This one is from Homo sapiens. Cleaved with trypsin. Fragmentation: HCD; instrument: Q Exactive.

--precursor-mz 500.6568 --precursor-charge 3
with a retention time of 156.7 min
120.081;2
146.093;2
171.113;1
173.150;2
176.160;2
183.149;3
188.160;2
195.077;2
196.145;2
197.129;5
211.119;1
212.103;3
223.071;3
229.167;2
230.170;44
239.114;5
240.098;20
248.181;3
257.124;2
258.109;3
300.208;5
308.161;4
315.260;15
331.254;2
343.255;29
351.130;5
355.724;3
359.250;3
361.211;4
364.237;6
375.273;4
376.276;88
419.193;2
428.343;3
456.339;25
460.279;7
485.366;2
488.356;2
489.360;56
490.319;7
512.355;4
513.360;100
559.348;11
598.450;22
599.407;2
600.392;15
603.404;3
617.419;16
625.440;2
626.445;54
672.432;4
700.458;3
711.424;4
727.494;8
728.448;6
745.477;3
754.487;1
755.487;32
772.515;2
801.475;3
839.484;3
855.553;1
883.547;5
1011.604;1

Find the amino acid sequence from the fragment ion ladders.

Precursor m/z = 500.6568, charge = 3+, neutral mass = 1498.949 Da.

y series, read from the C-terminus, beginning at water plus a proton (19.018):
y1 376.276: +357.258 = K(+229.16)
y2 489.360: +113.084 = L/I
y3 617.419: +128.059 = Q
y4 745.477: +128.058 = Q
MH+ minus the last y ion: 754.48 = an open gap

b ions read from the N-terminal end; the starting point is a proton (1.007):
b1 343.255: +342.248 = L/I with the terminal +229.16
b2 456.339: +113.084 = L/I
b3 513.360: +57.021 = G
b4 626.445: +113.085 = L/I
b5 755.487: +129.042 = E
b6 883.547: +128.060 = Q
b7 1011.604: +128.057 = Q
Gap between the last b ion and the whole peptide (MH+, less water): 470.34 = a gap (could be K(+229.16) + L/I, in either order)

The sequence assigned to this spectrum is (tmt)-ILGLEQQLK(tmt), and its computed mass is 1498.949 Da. Note that the steps do not separate L from I.

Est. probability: 99%
Fragment ions: y1 376.276, y2 489.360, y3 617.419, y4 745.477, b1 343.255, b2 456.339, b3 513.360, b4 626.445, b5 755.487, b6 883.547, b7 1011.604, y1-NH3 359.250, y3-H2O 599.407, y3-NH3 600.392, y4-NH3 728.448, a1 315.260, a2 428.343, a3 485.366, a4 598.450, a5 727.494, a6 855.553, internal-LG 171.113, internal-EQ-H2O 240.098, internal-QQ 257.124, internal-EQ 258.109, cleaved tag 230.170